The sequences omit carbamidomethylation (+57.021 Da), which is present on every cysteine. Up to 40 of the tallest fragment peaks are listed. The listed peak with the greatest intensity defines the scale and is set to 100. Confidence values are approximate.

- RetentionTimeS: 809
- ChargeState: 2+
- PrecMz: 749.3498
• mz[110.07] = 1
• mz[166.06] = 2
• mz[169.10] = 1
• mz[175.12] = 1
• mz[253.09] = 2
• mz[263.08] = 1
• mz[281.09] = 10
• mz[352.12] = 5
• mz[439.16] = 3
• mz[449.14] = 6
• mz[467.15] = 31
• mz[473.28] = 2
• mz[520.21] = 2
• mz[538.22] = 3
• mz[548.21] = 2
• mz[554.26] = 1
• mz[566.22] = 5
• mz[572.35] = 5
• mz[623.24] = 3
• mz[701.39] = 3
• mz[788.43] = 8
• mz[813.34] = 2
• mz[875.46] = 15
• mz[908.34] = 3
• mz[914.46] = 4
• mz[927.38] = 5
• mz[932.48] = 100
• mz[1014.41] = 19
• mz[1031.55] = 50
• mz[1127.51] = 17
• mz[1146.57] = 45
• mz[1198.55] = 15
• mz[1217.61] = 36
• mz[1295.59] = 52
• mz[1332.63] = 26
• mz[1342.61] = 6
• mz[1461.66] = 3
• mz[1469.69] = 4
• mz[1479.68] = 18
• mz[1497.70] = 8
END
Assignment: [+27.9949]-HDADVGSSEVQVAR, highly likely
Modified residues: formylation on the N-terminus | Precursor mass error: -0.3 ppm | Explained intensity: 73% | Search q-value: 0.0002 | Source protein: 30S ribosomal protein S15 (CHLRE_06g264300v5, A8HWZ8) | Position in protein: 53-66 | Taxon: Chlamydomonas reinhardtii | Measured neutral mass: 1496.685 Da
Marked peaks:
y_9	932.48
y_10	1031.55
y_11	1146.57
y_12	1217.61
b_4	467.15
y_13	1332.63
y_8	875.46
b_2	281.09
y_7	788.43
prec	1497.70
b_4-H2O	449.14
b_3	352.12
y_5	572.35
b_5	566.22
y_9-H2O	914.46
a_5	538.22
b_9-H2O	908.34
a_4	439.16
y_6	701.39
b_6	623.24
b_1	166.06
b_5-H2O	548.21
a_2	253.09
y_4	473.28
y_1	175.12
b_2-H2O	263.08
immonium H	110.07

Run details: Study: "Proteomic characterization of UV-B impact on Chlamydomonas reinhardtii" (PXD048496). Sampled organism(s): Chlamydomonas reinhardtii. Experimental condition: material: cells, membrane-enriched pellet; treatment: UV-B; time: 16 h; medium: High Salt Medium. The protein sample was treated with trypsin for digestion. The measurements were made on Q Exactive HF.